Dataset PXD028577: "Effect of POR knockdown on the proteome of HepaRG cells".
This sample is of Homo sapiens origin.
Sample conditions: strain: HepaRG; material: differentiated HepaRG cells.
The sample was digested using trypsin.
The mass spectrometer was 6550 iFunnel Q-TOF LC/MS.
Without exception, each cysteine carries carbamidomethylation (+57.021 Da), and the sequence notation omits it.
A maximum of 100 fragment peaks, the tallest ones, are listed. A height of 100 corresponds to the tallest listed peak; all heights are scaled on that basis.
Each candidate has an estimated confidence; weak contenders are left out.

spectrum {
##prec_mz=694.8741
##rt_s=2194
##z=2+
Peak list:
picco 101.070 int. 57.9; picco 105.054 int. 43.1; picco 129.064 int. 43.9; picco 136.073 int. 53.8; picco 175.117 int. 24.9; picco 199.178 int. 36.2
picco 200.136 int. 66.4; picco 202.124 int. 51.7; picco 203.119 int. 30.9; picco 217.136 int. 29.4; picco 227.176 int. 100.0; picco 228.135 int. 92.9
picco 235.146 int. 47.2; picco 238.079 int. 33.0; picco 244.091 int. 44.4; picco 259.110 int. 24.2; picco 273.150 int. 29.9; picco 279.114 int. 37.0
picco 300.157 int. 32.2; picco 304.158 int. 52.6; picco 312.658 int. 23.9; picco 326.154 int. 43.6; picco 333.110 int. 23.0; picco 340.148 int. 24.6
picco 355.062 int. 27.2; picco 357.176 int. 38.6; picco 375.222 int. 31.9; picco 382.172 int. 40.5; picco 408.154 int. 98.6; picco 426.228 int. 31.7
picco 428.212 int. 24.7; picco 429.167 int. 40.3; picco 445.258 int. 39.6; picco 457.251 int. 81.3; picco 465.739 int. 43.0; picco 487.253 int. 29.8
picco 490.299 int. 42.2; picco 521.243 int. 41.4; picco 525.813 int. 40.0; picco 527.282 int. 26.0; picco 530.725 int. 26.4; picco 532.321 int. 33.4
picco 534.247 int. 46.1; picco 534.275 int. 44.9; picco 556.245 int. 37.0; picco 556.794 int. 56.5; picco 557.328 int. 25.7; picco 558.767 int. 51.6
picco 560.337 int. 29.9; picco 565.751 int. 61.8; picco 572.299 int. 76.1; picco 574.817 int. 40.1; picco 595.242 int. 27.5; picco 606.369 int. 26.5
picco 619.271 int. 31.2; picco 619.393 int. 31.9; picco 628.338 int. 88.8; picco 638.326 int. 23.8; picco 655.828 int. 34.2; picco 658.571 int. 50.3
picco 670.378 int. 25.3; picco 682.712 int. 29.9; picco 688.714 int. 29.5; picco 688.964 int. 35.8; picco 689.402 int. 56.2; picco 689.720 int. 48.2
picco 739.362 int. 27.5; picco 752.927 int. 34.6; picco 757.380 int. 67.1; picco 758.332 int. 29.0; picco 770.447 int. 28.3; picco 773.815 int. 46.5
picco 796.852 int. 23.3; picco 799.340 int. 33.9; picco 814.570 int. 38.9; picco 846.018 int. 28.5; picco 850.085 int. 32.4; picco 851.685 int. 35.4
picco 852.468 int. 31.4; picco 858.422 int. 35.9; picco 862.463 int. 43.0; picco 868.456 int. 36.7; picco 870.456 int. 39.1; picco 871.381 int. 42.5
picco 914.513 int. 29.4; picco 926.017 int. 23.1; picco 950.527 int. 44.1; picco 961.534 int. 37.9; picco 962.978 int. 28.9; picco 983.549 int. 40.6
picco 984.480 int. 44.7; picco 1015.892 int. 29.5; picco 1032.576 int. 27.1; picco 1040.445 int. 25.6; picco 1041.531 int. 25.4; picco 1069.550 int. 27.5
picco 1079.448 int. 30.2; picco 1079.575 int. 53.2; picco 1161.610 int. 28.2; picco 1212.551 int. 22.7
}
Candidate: INEAVECLLSLK, 90%
PTMs: only the fixed ones
Molecular formula: C60H105N15O20S
Calculated mass: 1387.7381 Da
Intensity explained: 14%
Species: Homo sapiens
Observed mass: 1387.734 Da
Order not shown by the fragments: E6-K12
Ions assigned: y7 = 862.463, y8 = 961.534, y9 = 1032.576, y10 = 1161.610, y11²⁺ = 638.326, b2 = 228.135, b3 = 357.176, b4 = 428.212, b5 = 527.282, y10-H2O²⁺ = 572.299, b3-NH3 = 340.148, b7-NH3 = 799.340, a2 = 200.136
Probably co-isolated: FMELLEPLNER (2+), giving y1 = 175.117, b2 = 279.114, y2 = 304.158, b3 = 408.154, b4 = 521.243, y5 = 628.338, y6 = 757.380, y8 = 983.549